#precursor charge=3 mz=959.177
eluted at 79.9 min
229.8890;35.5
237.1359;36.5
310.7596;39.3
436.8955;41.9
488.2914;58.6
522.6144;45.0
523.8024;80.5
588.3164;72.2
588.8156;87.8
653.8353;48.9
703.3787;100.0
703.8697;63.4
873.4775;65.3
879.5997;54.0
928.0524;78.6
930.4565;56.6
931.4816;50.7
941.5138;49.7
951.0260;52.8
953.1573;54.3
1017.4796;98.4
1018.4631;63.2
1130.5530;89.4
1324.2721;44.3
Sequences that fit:
1) (+304.21)-NAVLAAMAEMVLQVLSGDQLEAAAR (confidence 0.60)
Explained peaks:
930.46 → y9+
1017.48 → y10+

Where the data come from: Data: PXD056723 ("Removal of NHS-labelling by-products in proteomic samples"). The study covers Homo sapiens and Bos taurus. Recorded for this sample: strain: Expi293; material: cell line tryptic peptides; treatment: Tris quench. Protein digestion was performed with trypsin. For these measurements the instrument was Orbitrap Ascend and fragmentation was done by HCD.